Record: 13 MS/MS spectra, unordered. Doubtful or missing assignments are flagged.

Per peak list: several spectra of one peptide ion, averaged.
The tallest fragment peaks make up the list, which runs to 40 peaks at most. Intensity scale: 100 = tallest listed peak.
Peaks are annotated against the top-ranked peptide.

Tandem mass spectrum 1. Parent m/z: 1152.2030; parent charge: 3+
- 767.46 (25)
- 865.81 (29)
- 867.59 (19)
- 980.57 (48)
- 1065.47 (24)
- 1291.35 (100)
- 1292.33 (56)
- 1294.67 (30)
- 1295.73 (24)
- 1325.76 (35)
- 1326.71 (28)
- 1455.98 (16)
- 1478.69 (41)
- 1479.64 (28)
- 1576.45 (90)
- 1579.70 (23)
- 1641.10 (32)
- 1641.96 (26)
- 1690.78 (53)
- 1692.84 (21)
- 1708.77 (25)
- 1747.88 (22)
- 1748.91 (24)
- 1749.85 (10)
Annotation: y13 = 1478.69 | y14 = 1579.70 | y19++ = 1065.47 | b3 = 767.46 | b8 = 1325.76 | b12 = 1747.88 | b20++ = 1291.35 | b23++ = 1455.98 | b25++ = 1576.45 | b26++ = 1641.10 | y15-NH3 = 1690.78 | b8 isotope = 1326.71 | y13 isotope = 1479.64 | b12 isotope = 1748.91
First choice: [iTRAQ8plex]-FWEVIC[Carbamidomethyl]GEHGIDQTGQSC[Carbamidomethyl]GDTDLQLER (good, 90%)
Modifications: an iTRAQ 8-plex tag on the N-terminus, carbamidomethylation on C6 and carbamidomethylation on C18

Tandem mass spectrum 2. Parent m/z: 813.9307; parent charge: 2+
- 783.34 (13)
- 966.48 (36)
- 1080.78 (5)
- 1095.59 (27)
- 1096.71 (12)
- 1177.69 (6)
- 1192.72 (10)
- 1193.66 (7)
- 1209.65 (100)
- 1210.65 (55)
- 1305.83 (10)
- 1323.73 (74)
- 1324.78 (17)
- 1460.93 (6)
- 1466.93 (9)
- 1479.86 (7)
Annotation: y7 = 966.48 | y8 = 1095.59 | y9 = 1209.65 | y9-NH3 = 1192.72 | y8 isotope = 1096.71 | y9-NH3 isotope = 1193.66 | y9 isotope = 1210.65
First choice: [iTRAQ8plex]-LNENTWLNYR (good, 90%)
Modifications: an iTRAQ 8-plex tag on the N-terminus

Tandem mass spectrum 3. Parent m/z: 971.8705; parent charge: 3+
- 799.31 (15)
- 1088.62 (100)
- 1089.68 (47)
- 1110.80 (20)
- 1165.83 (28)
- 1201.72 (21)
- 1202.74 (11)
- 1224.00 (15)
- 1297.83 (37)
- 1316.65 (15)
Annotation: y7 = 1088.62 | y8 = 1201.72 | y9 = 1316.65 | b9 = 1297.83 | b11++ = 799.31 | b17++ = 1110.80 | y7 isotope = 1089.68 | y8 isotope = 1202.74
First choice: [iTRAQ8plex]-GITPYANLYHYDLPLALENK[iTRAQ8plex] (good, 90%)
Modifications: an iTRAQ 8-plex tag on the N-terminus and an iTRAQ 8-plex tag on K20

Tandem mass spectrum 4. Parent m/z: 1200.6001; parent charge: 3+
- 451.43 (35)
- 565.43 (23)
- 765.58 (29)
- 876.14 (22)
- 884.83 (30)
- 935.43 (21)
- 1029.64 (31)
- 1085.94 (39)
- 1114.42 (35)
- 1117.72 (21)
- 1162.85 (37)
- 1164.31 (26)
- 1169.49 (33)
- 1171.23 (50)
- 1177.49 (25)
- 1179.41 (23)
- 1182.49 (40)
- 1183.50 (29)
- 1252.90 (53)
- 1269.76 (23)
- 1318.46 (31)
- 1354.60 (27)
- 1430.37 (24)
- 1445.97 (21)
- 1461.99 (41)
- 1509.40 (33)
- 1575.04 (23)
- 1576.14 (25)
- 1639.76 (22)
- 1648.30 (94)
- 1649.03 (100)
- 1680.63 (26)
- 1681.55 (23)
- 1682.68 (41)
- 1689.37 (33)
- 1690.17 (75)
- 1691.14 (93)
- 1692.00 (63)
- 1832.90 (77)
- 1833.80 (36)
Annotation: y1 = 451.43 | y2 = 565.43 | y4 = 765.58 | y14++ = 884.83 | b6 = 935.43 | b10 = 1445.97 | b14 = 1832.90 | b17++ = 1029.64 | b18++ = 1085.94 | b19++ = 1114.42 | b20++ = 1171.23 | b21++ = 1252.90 | b22++ = 1318.46 | b25++ = 1461.99 | b27++ = 1575.04 | b26-H2O++ = 1509.40 | y20-H2O++ or y20-NH3++ = 1177.49 | b14 isotope = 1833.80
First choice: [iTRAQ8plex]-LSPFADYMESGDTNPGALGLYMAESLNK[iTRAQ8plex] (tentative, 60%); alternatively none of these (tentative, 40%)

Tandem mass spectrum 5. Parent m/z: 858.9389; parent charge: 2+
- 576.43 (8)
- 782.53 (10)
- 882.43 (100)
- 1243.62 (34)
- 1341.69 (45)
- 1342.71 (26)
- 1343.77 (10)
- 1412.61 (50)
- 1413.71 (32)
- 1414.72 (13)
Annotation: y8 = 882.43 | y13 = 1341.69 | b3 = 576.43 | y13 isotope = 1342.71
First choice: [iTRAQ8plex]-AVTSGDTPYTSASR (tentative, 60%); alternatively none of these (tentative, 40%)

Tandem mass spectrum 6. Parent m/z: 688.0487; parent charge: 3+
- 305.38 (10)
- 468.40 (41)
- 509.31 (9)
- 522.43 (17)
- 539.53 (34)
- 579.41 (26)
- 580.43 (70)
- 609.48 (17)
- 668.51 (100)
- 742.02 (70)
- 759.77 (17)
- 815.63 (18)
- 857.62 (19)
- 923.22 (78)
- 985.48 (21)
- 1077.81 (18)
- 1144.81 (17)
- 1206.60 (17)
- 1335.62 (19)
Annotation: y2 = 580.43 | y5 = 985.48 | b1 = 468.40 | b7 = 1077.81 | b7++ = 539.53 | b8 = 1206.60 | b9 = 1335.62 | b9++ = 668.51
First choice: [iTRAQ8plex]-YLPQSIAEEFEK[iTRAQ8plex] (good, 90%)
Modifications: an iTRAQ 8-plex tag on the N-terminus and an iTRAQ 8-plex tag on K12

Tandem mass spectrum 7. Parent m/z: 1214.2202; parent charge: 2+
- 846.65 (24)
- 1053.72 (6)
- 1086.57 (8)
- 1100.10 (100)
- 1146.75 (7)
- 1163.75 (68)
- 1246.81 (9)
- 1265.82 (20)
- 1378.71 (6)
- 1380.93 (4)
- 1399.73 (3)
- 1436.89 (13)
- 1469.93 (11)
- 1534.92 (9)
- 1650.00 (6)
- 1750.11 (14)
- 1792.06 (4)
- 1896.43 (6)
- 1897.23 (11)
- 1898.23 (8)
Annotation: y5 = 846.65 | y12 = 1534.92 | y14 = 1750.11 | y15 = 1897.23 | b8 = 1163.75 | b15++ = 1100.10 | y9-H2O = 1246.81 | b8-NH3 = 1146.75 | b10-NH3 = 1380.93 | y15 isotope = 1898.23
First choice: [iTRAQ8plex]-IIFTNVGNPHALGQK[iTRAQ8plex]PL (good, 90%)
Modifications: an iTRAQ 8-plex tag on the N-terminus and an iTRAQ 8-plex tag on K15

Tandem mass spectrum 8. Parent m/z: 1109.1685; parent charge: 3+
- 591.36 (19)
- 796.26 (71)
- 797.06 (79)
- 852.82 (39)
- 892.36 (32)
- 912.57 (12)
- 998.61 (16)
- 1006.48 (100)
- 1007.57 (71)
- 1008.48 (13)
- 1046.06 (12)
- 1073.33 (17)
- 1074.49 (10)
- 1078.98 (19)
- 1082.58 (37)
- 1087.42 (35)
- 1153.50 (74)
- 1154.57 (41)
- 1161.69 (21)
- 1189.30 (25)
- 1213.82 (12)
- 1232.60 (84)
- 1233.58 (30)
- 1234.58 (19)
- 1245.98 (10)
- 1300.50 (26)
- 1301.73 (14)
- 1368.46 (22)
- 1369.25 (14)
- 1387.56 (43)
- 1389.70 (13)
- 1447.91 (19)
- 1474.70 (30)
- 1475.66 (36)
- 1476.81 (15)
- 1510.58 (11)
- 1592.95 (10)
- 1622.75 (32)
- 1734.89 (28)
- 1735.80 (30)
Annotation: y6 = 591.36 | y9 = 892.36 | y11 = 1006.48 | y12 = 1153.50 | y13 = 1300.50 | y14 = 1387.56 | y15 = 1474.70 | y17 = 1734.89 | b11 = 1232.60 | b14++ = 796.26 | b15++ = 852.82 | b19++ = 1087.42 | b21++ = 1189.30 | b23++ = 1245.98 | b25++ = 1368.46 | y11 isotope = 1007.57 | y12 isotope = 1154.57 | b11 isotope = 1233.58 | y17 isotope = 1735.80
First choice: [iTRAQ8plex]-EGM[Oxidation]GGGGGGHDPFDIFSSFFGGGPFGGNTSR (good, 90%)
Modifications: an iTRAQ 8-plex tag on the N-terminus and oxidation on M3

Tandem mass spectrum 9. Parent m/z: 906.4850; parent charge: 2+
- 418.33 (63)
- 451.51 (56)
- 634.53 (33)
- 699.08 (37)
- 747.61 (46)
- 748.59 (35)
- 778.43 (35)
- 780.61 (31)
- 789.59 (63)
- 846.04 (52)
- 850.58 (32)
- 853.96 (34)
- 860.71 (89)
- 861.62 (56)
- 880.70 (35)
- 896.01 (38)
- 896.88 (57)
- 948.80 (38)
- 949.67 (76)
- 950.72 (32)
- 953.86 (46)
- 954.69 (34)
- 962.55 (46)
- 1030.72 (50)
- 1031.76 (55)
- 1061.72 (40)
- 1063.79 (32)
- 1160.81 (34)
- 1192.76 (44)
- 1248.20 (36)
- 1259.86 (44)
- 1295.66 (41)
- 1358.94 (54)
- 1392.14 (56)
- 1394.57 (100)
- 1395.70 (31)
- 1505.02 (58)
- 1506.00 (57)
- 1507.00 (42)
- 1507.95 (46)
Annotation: y9 = 962.55 | y10 = 1061.72 | y12 = 1295.66 | y13 = 1394.57 | b1 = 418.33 | b5 = 850.58 | b9 = 1192.76 | y13 isotope = 1395.70
First choice: [iTRAQ8plex]-IVSFVGGIDLC[Carbamidomethyl]DGR (fair, 70%); alternatively [iTRAQ8plex]-IVSFVGGLDLC[Carbamidomethyl]DGR (speculative, 15%)
Leucine and isoleucine cannot be told apart here.

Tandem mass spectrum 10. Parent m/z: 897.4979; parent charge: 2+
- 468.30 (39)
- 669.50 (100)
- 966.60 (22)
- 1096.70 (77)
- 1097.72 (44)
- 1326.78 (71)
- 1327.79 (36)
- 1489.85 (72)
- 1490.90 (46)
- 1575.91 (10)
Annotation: y6 = 669.50 | y10 = 1096.70 | y12 = 1326.78 | b1 = 468.30 | y9-NH3 = 966.60 | b11-NH3 = 1489.85 | y10 isotope = 1097.72 | y12 isotope = 1327.79 | b11-NH3 isotope = 1490.90
First choice: [iTRAQ8plex]-YMVIQGEPNAVIR (good, 90%)
Modifications: an iTRAQ 8-plex tag on the N-terminus

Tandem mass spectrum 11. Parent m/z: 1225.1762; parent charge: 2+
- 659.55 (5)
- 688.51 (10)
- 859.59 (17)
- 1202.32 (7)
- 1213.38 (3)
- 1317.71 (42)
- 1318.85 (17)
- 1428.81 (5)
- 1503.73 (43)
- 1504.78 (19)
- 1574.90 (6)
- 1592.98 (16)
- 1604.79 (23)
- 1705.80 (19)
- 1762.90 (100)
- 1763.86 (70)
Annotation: y11 = 1317.71 | y13 = 1503.73 | y14 = 1604.79 | y15 = 1705.80 | y16 = 1762.90 | b13-NH3 = 1574.90 | y11 isotope = 1318.85 | y13 isotope = 1504.78 | y16 isotope = 1763.86
First choice: [iTRAQ8plex]-AVLVGTTSVEQSDELSQLLR (good, 90%)
Modifications: an iTRAQ 8-plex tag on the N-terminus

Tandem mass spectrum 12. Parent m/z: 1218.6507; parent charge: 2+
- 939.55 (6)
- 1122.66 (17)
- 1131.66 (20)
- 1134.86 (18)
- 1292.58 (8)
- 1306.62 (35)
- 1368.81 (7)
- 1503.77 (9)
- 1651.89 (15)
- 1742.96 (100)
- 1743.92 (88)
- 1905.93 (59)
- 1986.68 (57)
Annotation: y13 = 1742.96 | y14 = 1905.93 | b7 = 1122.66 | b9 = 1306.62 | b11-H2O = 1503.77 | y13 isotope = 1743.92
First choice: [iTRAQ8plex]-LIYPAMEALSQEYGDK[iTRAQ8plex] (good, 90%)
Modifications: an iTRAQ 8-plex tag on the N-terminus and an iTRAQ 8-plex tag on K16

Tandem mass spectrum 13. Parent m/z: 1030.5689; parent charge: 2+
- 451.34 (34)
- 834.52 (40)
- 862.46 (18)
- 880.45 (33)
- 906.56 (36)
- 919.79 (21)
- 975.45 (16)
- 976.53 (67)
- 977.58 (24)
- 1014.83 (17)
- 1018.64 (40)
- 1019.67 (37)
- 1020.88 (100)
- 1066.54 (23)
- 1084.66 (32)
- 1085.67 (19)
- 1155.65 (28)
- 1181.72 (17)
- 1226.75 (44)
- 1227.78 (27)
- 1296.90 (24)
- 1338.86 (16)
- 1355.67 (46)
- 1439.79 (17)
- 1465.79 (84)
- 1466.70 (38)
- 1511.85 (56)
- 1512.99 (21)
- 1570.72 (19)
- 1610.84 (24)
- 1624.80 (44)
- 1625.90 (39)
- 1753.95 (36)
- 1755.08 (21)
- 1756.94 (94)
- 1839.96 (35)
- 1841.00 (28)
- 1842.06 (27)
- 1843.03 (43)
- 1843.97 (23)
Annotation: y1 = 451.34 | y6 = 880.45 | y8 = 1084.66 | y9 = 1155.65 | y10 = 1226.75 | y11 = 1355.67 | y13 = 1511.85 | y14 = 1624.80 | b5 = 834.52 | b7 = 976.53 | b12 = 1465.79 | y6-H2O = 862.46 | y8-H2O = 1066.54 | b7 isotope = 977.58 | y8 isotope = 1085.67 | y10 isotope = 1227.78 | b12 isotope = 1466.70 | y13 isotope = 1512.99 | y14 isotope = 1625.90
First choice: [iTRAQ8plex]-MIGVEAAGFGLDSGK[iTRAQ8plex] (firm, 99%)
Modifications: an iTRAQ 8-plex tag on the N-terminus and an iTRAQ 8-plex tag on K15

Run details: The sample is from Arabidopsis thaliana. Peptides were fragmented with CID. Low-resolution MS/MS; allow 0.5 m/z on fragment masses.